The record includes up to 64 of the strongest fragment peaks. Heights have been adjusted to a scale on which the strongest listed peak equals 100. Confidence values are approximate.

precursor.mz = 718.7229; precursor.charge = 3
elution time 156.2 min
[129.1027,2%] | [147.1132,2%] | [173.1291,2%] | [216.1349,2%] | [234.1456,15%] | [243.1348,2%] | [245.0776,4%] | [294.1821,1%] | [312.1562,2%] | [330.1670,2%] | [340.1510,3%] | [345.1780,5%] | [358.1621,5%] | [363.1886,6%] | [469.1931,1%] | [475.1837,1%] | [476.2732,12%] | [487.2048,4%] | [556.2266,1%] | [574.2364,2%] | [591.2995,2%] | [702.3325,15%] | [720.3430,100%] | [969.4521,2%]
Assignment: unassigned

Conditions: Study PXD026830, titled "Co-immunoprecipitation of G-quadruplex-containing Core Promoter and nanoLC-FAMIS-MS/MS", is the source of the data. The analysed material came from Homo sapiens. The sample: strain: HEK293T; material: nuclear extract; extract: pull-down with biotinylated G4-containing core promoter DNA; treatment: vehicle (DMSO). Peptides were produced with trypsin as the protease. The peptide ions were fragmented by HCD; the mass spectrometer was Orbitrap Exploris 480.